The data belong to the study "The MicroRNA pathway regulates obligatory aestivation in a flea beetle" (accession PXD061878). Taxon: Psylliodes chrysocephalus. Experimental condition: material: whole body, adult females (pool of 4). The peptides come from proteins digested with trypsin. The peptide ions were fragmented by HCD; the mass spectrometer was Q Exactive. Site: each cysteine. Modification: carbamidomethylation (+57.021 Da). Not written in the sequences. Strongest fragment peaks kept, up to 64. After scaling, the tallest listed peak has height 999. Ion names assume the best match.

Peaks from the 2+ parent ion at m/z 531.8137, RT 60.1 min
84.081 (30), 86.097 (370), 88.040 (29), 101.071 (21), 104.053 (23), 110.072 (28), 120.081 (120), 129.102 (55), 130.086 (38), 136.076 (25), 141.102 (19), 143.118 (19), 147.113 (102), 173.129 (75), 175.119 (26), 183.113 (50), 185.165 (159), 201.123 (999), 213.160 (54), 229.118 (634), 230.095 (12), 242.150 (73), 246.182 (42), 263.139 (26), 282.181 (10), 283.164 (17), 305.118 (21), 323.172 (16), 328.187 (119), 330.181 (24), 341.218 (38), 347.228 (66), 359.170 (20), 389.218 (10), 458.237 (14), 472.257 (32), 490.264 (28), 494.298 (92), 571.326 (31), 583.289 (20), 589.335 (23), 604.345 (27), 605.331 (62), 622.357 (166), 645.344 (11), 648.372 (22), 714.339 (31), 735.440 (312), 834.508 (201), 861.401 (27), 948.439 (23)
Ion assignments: immonium K-NH3 = 84.081; immonium L/I = 86.097; a1 = 88.040; immonium Q = 101.071; immonium F = 120.081; y1-H2O = 129.102; y1-NH3 = 130.086; y1 = 147.113; int(LV-CO) = 185.165; a2 = 201.123; int(LV) = 213.160; b2 = 229.118; int(IQ) = 242.150; y2 = 246.182; b3 = 328.187; int(VIQ) = 341.218; y3 = 347.228; int(IQF) = 389.218; int(IQFT) = 490.264; y4 = 494.298; y5-H2O = 604.345; y5-NH3 = 605.331; y5 = 622.357; y6 = 735.440; y7 = 834.508
Leading candidate: DLVIQFTVK
Assignment confidence: 0.99
Close rivals: none close
Mods: none | Molecular formula: C50H83N11O14 | Mass error: +0.7 ppm | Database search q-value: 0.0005 | Taxon: Psylliodes chrysocephalus | Observed mass: 1061.613 Da